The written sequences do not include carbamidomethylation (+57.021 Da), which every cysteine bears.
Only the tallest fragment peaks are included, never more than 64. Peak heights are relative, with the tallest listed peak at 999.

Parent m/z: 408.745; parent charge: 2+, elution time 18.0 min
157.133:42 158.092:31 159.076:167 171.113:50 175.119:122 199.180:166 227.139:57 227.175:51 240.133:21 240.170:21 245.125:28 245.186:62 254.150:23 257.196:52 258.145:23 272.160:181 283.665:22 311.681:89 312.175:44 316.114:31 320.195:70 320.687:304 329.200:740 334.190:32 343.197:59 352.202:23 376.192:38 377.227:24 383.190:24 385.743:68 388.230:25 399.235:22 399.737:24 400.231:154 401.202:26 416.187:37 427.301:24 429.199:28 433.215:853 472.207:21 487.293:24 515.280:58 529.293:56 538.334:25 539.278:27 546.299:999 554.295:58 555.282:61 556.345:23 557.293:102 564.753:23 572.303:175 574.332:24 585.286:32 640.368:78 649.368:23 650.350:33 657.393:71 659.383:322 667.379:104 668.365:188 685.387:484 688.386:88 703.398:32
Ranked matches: {"KKEEGLL": "85%", "another sequence or form": "15%"}
PTMs: none | Formula: C36H65N9O12 | Share of listed intensity explained: 26% | Neutral mass: 815.475 Da | Order not fixed by the main ion series: none
Annotated peaks:
227.175 → y2-H2O
240.170 → b2-NH3
245.186 → y2
257.196 → b2
258.145 → b4++
316.114 → internal EEG
334.190 → b6-H2O++
343.197 → b6++
399.737 → p-H2O++
400.231 → p-NH3++
429.199 → internal EEGL
515.280 → b4
554.295 → b5-H2O
555.282 → b5-NH3
572.303 → b5
657.393 → a6
667.379 → b6-H2O
668.365 → b6-NH3
685.387 → b6
688.386 → y6
Apparently also in the isolation window: SAIIGNSR [z=2] - b2 159.076, y1 175.119, b3 272.160, y3 376.192, y4 433.215, y5 546.299, y6 659.383

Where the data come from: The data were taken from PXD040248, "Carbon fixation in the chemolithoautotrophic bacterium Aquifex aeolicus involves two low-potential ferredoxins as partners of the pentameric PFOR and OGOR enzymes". organism=Aquifex aeolicus. Sample conditions: strain: VF5; material: cells; medium: SME mineral medium with H2/CO2 and thiosulfate; time: late exponential phase; extract: soluble fraction. Digestion: trypsin. Spectra were recorded on Q Exactive using HCD fragmentation.